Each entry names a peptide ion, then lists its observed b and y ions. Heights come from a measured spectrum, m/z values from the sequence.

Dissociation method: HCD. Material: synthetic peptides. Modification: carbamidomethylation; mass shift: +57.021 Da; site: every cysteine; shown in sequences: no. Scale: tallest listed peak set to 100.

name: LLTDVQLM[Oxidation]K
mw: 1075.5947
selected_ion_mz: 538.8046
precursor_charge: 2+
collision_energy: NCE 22
data:
- [850.434, 100, "y7"]
- [227.175, 49, "b2"]
- [425.721, 14, "y7²⁺"]
- [749.386, 13, "y6"]
- [634.359, 7, "y5"]
- [482.263, 7, "y8²⁺"]
- [963.518, 7, "y8"]
- [535.291, 7, "y4"]
- [328.223, 6, "b3"]
- [407.232, 4, "y3"]
- [147.113, 3, "y1"]
- [294.148, 3, "y2"]
- [542.318, 2, "b5"]
- [930.496, 2, "b8"]
- [443.250, 2, "b4"]
- [670.377, 1, "b6"]
- [783.461, 1, "b7"]
- [317.683, 1, "y5²⁺"]

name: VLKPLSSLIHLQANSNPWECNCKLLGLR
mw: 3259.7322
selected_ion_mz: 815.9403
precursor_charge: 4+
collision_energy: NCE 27
data:
- [974.169, 100, "y25³⁺"]
- [763.400, 50, "b20³⁺"]
- [773.387, 14, "y12²⁺"]
- [213.160, 11, "b2"]
- [1016.867, 10, "y26³⁺"]
- [1030.494, 8, "y17²⁺"]
- [341.255, 7, "b3"]
- [966.464, 7, "y16²⁺"]
- [1155.565, 7, "y19²⁺"]
- [345.224, 7, "y3"]
- [567.300, 6, "y9²⁺"]
- [175.119, 6, "y1"]
- [544.845, 6, "b10²⁺"]
- [858.494, 6, "b16²⁺"]
- [1087.036, 6, "y18²⁺"]
- [904.123, 5, "y23³⁺"]
- [770.713, 5, "y19³⁺"]
- [571.393, 4, "y5"]
- [1212.107, 4, "y20²⁺"]
- [859.518, 4, "y7"]
- [930.946, 4, "y15²⁺"]
- [601.387, 4, "b11²⁺"]
- [458.309, 3, "y4"]
- [941.818, 3, "y24³⁺"]
- [1262.634, 3, "y10"]
- [1133.592, 3, "y9"]
- [875.113, 3, "y22³⁺"]
- [631.821, 2, "y10²⁺"]
- [830.408, 2, "y13²⁺"]
- [1029.547, 2, "b27³⁺"]
- [873.924, 2, "y14²⁺"]
- [951.624, 2, "b9"]
- [1545.766, 2, "y12"]
- [665.416, 2, "b12²⁺"]
- [487.284, 2, "y8²⁺"]
- [438.307, 1, "b4"]
- [1355.681, 1, "y23²⁺"]
- [430.263, 1, "y7²⁺"]
- [699.488, 1, "y6"]
- [551.392, 1, "b5"]
- [700.935, 1, "b13²⁺"]
- [757.956, 1, "b14²⁺"]
- [1448.714, 1, "y11"]
- [288.203, 1, "y2"]
- [725.026, 1, "y18³⁺"]
- [724.860, 1, "y11²⁺"]
- [638.424, 1, "b6"]

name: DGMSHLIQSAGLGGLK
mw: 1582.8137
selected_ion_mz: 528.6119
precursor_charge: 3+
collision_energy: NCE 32
data:
- [544.345, 100, "y6"]
- [702.414, 85, "y8"]
- [641.271, 52, "b6"]
- [754.355, 43, "b7"]
- [374.240, 42, "y4"]
- [615.382, 39, "y7"]
- [147.113, 24, "y1"]
- [830.473, 16, "y9"]
- [487.324, 14, "y5"]
- [244.166, 13, "y5²⁺"]
- [528.187, 12, "b5"]
- [260.197, 10, "y2"]
- [882.414, 10, "b8"]
- [317.218, 9, "y3"]
- [173.056, 9, "b2"]
- [943.557, 8, "y10"]
- [706.390, 5, "y14²⁺"]
- [1056.641, 5, "y11"]
- [969.446, 5, "b9"]
- [597.354, 5, "y12²⁺"]
- [640.870, 5, "y13²⁺"]
- [441.711, 4, "b8²⁺"]
- [485.227, 4, "b9²⁺"]
- [308.195, 4, "y7²⁺"]
- [304.096, 3, "b3"]
- [321.139, 3, "b6²⁺"]
- [1097.504, 2, "b11"]
- [351.711, 2, "y8²⁺"]

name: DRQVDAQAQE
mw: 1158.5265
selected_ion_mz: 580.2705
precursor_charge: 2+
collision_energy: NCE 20
data:
- [442.715, 100, "b8²⁺"]
- [813.385, 91, "b7"]
- [884.422, 73, "b8"]
- [506.744, 65, "b9²⁺"]
- [276.119, 60, "y2"]
- [347.156, 42, "y3"]
- [407.196, 35, "b7²⁺"]
- [499.262, 34, "b4"]
- [685.326, 29, "b6"]
- [148.060, 26, "y1"]
- [1012.481, 23, "b9"]
- [614.289, 22, "b5"]
- [475.215, 12, "y4"]
- [546.252, 8, "y5"]
- [661.279, 7, "y6"]
- [343.167, 5, "b6²⁺"]
- [272.135, 5, "b2"]
- [400.194, 4, "b3"]
- [888.406, 2, "y8"]
- [760.347, 1, "y7"]
- [307.648, 1, "b5²⁺"]
- [522.757, 1, "y9²⁺"]

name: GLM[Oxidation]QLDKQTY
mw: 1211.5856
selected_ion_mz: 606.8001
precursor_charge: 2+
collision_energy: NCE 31
data:
- [182.081, 100, "y1"]
- [283.129, 67, "y2"]
- [171.113, 41, "b2"]
- [318.148, 37, "b3"]
- [930.471, 36, "b8"]
- [654.309, 30, "y5"]
- [767.393, 21, "y6"]
- [559.291, 19, "b5"]
- [446.207, 18, "b4"]
- [539.282, 16, "y4"]
- [895.452, 15, "y7"]
- [1031.519, 14, "b9"]
- [674.318, 11, "b6"]
- [521.747, 11, "y8²⁺"]
- [1042.487, 10, "y8"]
- [411.187, 9, "y3"]
- [516.263, 9, "b9²⁺"]
- [802.413, 8, "b7"]
- [448.230, 7, "y7²⁺"]
- [465.739, 7, "b8²⁺"]
- [578.289, 5, "y9²⁺"]
- [401.710, 4, "b7²⁺"]

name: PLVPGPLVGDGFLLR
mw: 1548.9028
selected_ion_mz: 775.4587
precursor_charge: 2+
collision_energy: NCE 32
data:
- [211.144, 100, "b2"]
- [1240.705, 77, "y12"]
- [620.856, 53, "y12²⁺"]
- [777.425, 29, "y7"]
- [310.213, 23, "b3"]
- [876.494, 16, "y8"]
- [605.377, 16, "y5"]
- [464.287, 14, "b5"]
- [543.819, 13, "y10²⁺"]
- [1143.652, 13, "y11"]
- [1086.631, 11, "y10"]
- [175.119, 8, "y1"]

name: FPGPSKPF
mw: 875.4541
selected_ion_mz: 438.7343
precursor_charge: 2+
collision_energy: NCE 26
data:
- [365.200, 100, "y7²⁺"]
- [632.340, 33, "y6"]
- [729.393, 11, "y7"]
- [245.128, 11, "b2"]
- [166.086, 10, "y1"]
- [575.319, 9, "y5"]
- [263.139, 7, "y2"]
- [614.330, 5, "b6"]
- [356.195, 4, "b7²⁺"]
- [316.674, 4, "y6²⁺"]
- [302.150, 3, "b3"]
- [288.163, 3, "y5²⁺"]
- [478.266, 3, "y4"]
- [391.234, 2, "y3"]
- [711.382, 1, "b7"]
- [307.668, 1, "b6²⁺"]

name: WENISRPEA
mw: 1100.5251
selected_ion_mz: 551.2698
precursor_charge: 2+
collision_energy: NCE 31
data:
- [786.410, 100, "y7"]
- [915.453, 60, "y8"]
- [559.283, 42, "y5"]
- [672.367, 21, "y6"]
- [316.129, 14, "b2"]
- [430.172, 9, "b3"]
- [472.251, 8, "y4"]
- [543.256, 4, "b4"]

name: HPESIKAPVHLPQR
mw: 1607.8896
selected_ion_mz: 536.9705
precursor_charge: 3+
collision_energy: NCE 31
data:
- [400.230, 100, "y3"]
- [736.423, 85, "y13²⁺"]
- [846.494, 63, "y7"]
- [235.119, 49, "b2"]
- [650.373, 47, "y5"]
- [513.314, 47, "y4"]
- [325.690, 45, "y5²⁺"]
- [175.119, 30, "y1"]
- [423.751, 26, "y7²⁺"]
- [623.375, 22, "y11²⁺"]
- [917.532, 21, "y8"]
- [480.269, 20, "b9²⁺"]
- [257.161, 15, "y4²⁺"]
- [564.278, 15, "b5"]
- [749.442, 9, "y6"]
- [548.799, 8, "b10²⁺"]
- [1045.626, 8, "y9"]
- [430.735, 6, "b8²⁺"]

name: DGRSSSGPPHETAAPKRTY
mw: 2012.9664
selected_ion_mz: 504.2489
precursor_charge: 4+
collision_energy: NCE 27
data:
- [635.831, 100, "y11²⁺"]
- [647.274, 64, "b7"]
- [332.692, 32, "y5²⁺"]
- [456.574, 28, "y12³⁺"]
- [587.304, 28, "y10²⁺"]
- [640.287, 21, "b13²⁺"]
- [664.378, 18, "y5"]
- [675.805, 17, "b14²⁺"]
- [518.775, 10, "y9²⁺"]
- [372.667, 10, "b8²⁺"]
- [684.357, 9, "y12²⁺"]
- [475.581, 8, "y13³⁺"]
- [604.768, 8, "b12²⁺"]
- [554.244, 6, "b11²⁺"]
- [567.325, 5, "y4"]
- [324.141, 5, "b7²⁺"]
- [489.723, 5, "b10²⁺"]
- [590.253, 4, "b6"]
- [421.194, 4, "b9²⁺"]
- [424.223, 4, "y11³⁺"]
- [712.868, 4, "y13²⁺"]
- [454.253, 3, "y8²⁺"]
- [1036.542, 2, "y9"]
- [403.515, 2, "b12³⁺"]
- [907.500, 2, "y8"]
- [503.221, 2, "b5"]
- [744.327, 2, "b8"]
- [562.613, 2, "y16³⁺"]
- [439.230, 1, "y3"]
- [368.211, 1, "y6²⁺"]
- [806.452, 1, "y7"]
- [427.194, 1, "b13³⁺"]

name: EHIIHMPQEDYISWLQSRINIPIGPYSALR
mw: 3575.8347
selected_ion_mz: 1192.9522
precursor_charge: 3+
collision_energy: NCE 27
data:
- [761.376, 100, "b6"]
- [380.193, 92, "b3"]
- [1408.740, 92, "y24²⁺"]
- [630.336, 51, "b5"]
- [493.277, 40, "b4"]
- [1542.790, 40, "y26²⁺"]
- [267.109, 33, "b2"]
- [1174.150, 21, "y20²⁺"]
- [1474.260, 16, "y25²⁺"]
- [175.119, 16, "y1"]
- [381.192, 13, "b6²⁺"]
- [973.547, 12, "y9"]
- [1230.557, 11, "b10"]
- [1599.332, 8, "y27²⁺"]
- [986.488, 5, "b8"]

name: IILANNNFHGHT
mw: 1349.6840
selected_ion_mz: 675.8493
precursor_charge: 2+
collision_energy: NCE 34
data:
- [227.175, 100, "b2"]
- [1124.523, 44, "y10"]
- [1011.439, 42, "y9"]
- [451.205, 32, "y4"]
- [940.402, 28, "y8"]
- [314.146, 19, "y3"]
- [340.259, 18, "b3"]
- [826.359, 15, "y7"]
- [562.765, 13, "y10²⁺"]
- [506.223, 13, "y9²⁺"]
- [257.124, 12, "y2"]
- [712.316, 12, "y6"]
- [598.273, 10, "y5"]
- [470.705, 10, "y8²⁺"]
- [120.066, 4, "y1"]
- [1237.607, 3, "y11"]
- [411.297, 3, "b4"]

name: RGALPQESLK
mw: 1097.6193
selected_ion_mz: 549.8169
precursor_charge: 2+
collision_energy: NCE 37
data:
- [398.251, 100, "b4"]
- [147.113, 61, "y1"]
- [839.437, 53, "b8"]
- [623.362, 49, "b6"]
- [752.405, 45, "b7"]
- [347.229, 24, "y3"]
- [260.197, 22, "y2"]
- [312.185, 17, "b6²⁺"]
- [376.706, 16, "b7²⁺"]
- [952.521, 16, "b9"]
- [701.383, 14, "y6"]
- [248.156, 11, "b5²⁺"]
- [476.271, 8, "y4"]
- [495.304, 6, "b5"]
- [285.167, 6, "b3"]
- [420.222, 4, "b8²⁺"]
- [942.525, 3, "y9"]
- [604.330, 2, "y5"]
- [814.467, 1, "y7"]
- [214.130, 1, "b2"]
- [885.504, 1, "y8"]

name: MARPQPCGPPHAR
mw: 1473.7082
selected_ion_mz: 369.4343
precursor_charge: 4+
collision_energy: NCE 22
data:
- [448.563, 100, "y12³⁺"]
- [446.216, 36, "y8²⁺"]
- [480.268, 23, "y4"]
- [297.813, 15, "y8³⁺"]
- [634.342, 15, "y6"]
- [449.705, 14, "b8²⁺"]
- [424.884, 12, "y11³⁺"]
- [246.156, 11, "y2"]
- [584.297, 9, "b5"]
- [577.320, 9, "y5"]
- [289.164, 9, "y5²⁺"]
- [317.675, 8, "y6²⁺"]
- [292.652, 8, "b5²⁺"]
- [383.215, 7, "y3"]
- [397.690, 6, "y7²⁺"]
- [359.186, 5, "b3"]
- [794.373, 5, "y7"]
- [175.119, 5, "y1"]
- [558.772, 2, "y10²⁺"]
- [891.425, 2, "y8"]
- [203.085, 2, "b2"]
- [546.758, 1, "b10²⁺"]
- [372.850, 1, "y10³⁺"]
- [240.638, 1, "y4²⁺"]
- [456.239, 1, "b4"]
- [341.179, 1, "b6²⁺"]
- [498.231, 1, "b9²⁺"]
- [421.194, 1, "b7²⁺"]
- [228.623, 1, "b4²⁺"]
- [180.097, 1, "b3²⁺"]